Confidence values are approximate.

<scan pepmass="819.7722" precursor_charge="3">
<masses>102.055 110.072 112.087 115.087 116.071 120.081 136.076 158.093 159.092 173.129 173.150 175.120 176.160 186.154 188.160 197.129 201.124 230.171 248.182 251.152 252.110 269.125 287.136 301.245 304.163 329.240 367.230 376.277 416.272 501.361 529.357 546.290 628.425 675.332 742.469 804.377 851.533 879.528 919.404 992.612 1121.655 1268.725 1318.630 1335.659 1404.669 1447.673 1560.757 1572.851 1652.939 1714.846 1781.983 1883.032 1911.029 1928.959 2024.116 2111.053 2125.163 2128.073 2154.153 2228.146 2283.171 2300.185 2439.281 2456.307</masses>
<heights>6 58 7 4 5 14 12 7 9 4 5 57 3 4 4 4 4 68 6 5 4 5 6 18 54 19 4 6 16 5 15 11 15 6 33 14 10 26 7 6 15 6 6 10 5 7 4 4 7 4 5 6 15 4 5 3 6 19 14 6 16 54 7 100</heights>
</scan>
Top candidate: no reliable match
Observed mass: 2456.295 Da

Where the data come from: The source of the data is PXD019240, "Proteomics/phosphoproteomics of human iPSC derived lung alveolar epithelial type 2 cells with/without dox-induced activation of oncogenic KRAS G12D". The sample was prepared from Homo sapiens. Proteins were proteolysed with trypsin. The instrument was Q Exactive HF-X. Charge deconvolution was applied to those fragments whose charge was readable.